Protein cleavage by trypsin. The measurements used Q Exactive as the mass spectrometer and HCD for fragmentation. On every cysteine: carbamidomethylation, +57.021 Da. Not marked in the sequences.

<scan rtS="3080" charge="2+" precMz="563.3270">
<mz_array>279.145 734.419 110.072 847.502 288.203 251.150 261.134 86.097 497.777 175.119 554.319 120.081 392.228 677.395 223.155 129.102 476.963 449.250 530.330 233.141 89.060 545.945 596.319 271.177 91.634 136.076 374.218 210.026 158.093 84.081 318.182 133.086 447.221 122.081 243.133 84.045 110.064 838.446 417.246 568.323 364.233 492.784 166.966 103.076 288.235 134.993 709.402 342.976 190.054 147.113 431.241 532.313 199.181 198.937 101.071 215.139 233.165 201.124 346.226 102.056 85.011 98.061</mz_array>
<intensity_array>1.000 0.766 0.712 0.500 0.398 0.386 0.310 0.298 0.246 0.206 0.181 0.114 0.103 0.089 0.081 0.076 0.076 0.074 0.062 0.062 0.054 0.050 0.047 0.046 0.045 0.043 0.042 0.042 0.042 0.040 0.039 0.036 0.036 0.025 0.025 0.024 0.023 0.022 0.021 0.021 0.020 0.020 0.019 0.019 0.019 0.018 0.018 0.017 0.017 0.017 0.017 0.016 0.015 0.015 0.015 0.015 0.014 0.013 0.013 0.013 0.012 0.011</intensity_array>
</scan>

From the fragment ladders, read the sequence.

The precursor sits at m/z 563.3270 with charge 2+, so the neutral mass is 1124.639 Da.

The y ladder begins at 19.018 (water plus a proton) and is read from the C-terminus:
y1 175.119: +156.101 = R
y2 288.203: +113.084 = L/I
y3 417.246: +129.043 = E
y4 530.330: +113.084 = L/I
y5 677.395: +147.065 = F
y6 734.419: +57.024 = G
y7 847.502: +113.083 = L/I
From the end of the y ladder to the whole peptide (MH+): 278.14 = unidentified residues

The b-ion series, read from the N-terminus, with a start of 1.007 (one proton):
b ion 279.145: +278.138 = unidentified residues
b ion 392.228: +113.083 = L/I
b ion 449.250: +57.022 = G
b ion 596.319: +147.069 = F
b ion 709.402: +113.083 = L/I
b ion 838.446: +129.044 = E
Step from the last b ion to MH+ less water: 269.19 = a gap that may be L/I + R (this step gives no order)

Partial sequence: (278.138 Da)LGFLELR. Mass does not tell L from I, so L stands for either.

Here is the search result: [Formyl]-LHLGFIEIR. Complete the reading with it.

278.138 = [Formyl]-LH (calculated 278.138)
Whole peptide: calculated 1124.634 Da, measured 1124.639.

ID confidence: 0.90
Assignments: 84.045 [imm(E-H2O)], 86.097 [imm(L/I)], 102.056 [imm(E)], 110.072 [imm(H)], 120.081 [imm(F)], 158.093 [y1-NH3], 175.119 [y1], 215.139 [internal IE-CO], 243.133 [internal IE], 251.150 [a2], 261.134 [b2-H2O], 271.177 [y2-NH3], 279.145 [b2], 288.203 [y2], 318.182 [internal LGF], 364.233 [a3], 374.218 [b3-H2O], 392.228 [b3], 417.246 [y3], 431.241 [b4-H2O], 447.221 [internal GFIE], 449.250 [b4], 492.784 [y8++], 530.330 [y4], 554.319 [precursor-H2O++], 568.323 [a5], 596.319 [b5], 677.395 [y5], 709.402 [b6], 734.419 [y6], 838.446 [b7], 847.502 [y7]